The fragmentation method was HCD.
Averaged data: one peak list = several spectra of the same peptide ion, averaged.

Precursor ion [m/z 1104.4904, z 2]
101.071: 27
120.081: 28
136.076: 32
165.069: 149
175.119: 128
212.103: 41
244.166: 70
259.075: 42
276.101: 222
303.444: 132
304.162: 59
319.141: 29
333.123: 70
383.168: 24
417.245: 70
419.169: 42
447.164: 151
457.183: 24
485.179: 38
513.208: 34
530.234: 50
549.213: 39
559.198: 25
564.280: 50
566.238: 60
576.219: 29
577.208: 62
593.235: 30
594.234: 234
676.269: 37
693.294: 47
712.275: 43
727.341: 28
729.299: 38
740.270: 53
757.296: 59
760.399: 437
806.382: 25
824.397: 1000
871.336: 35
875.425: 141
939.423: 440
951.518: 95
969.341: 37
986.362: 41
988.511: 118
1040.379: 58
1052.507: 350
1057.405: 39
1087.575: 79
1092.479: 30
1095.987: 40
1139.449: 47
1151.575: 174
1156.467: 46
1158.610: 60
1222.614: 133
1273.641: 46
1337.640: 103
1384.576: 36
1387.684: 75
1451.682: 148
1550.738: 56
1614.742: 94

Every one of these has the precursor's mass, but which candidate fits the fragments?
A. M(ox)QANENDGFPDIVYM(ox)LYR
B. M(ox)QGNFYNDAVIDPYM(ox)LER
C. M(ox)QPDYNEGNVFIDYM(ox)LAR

Choose B, M(ox)QGNFYNDAVIDPYM(ox)LER. b and y ions matched in the spectrum: 2 for A, 23 for B and 2 for C.

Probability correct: 0.99
Fragment matches: 101.071 -> imm. Q | 120.081 -> imm. F | 136.076 -> imm. Y | 175.119 -> y1+ | 212.103 -> b2-CH4SO+ | 259.075 -> b2-NH3+ | 276.101 -> b2+ | 304.162 -> y2+ | 319.141 -> GNF internal | 333.123 -> b3+ | 383.168 -> b4-CH4SO+ | 417.245 -> y3+ | 419.169 -> a4+ | 447.164 -> b4+ | 530.234 -> b5-CH4SO+ | 564.280 -> y4+ | 566.238 -> a5+ | 576.219 -> b5-H2O+ | 577.208 -> b5-NH3+ | 594.234 -> b5+ | 693.294 -> b6-CH4SO+ | 727.341 -> y5+ | 729.299 -> a6+ | 740.270 -> b6-NH3+ | 757.296 -> b6+ | 760.399 -> y6-CH4SO+ | 806.382 -> y6-H2O+ | 824.397 -> y6+ | 871.336 -> b7+ | 875.425 -> y7-CH4SO+ | 939.423 -> y7+ | 969.341 -> b8-NH3+ | 986.362 -> b8+ | 988.511 -> y8-CH4SO+ | 1040.379 -> b9-NH3+ | 1052.507 -> y8+ | 1057.405 -> b9+ | 1087.575 -> y9-CH4SO+ | 1092.479 -> b10-CH4SO+ | 1139.449 -> b10-NH3+ | 1151.575 -> y9+ | 1156.467 -> b10+ | 1158.610 -> y10-CH4SO+ | 1222.614 -> y10+ | 1273.641 -> y11-CH4SO+ | 1337.640 -> y11+ | 1384.576 -> b12+ | 1387.684 -> y12-CH4SO+ | 1451.682 -> y12+ | 1550.738 -> y13-CH4SO+ | 1614.742 -> y13+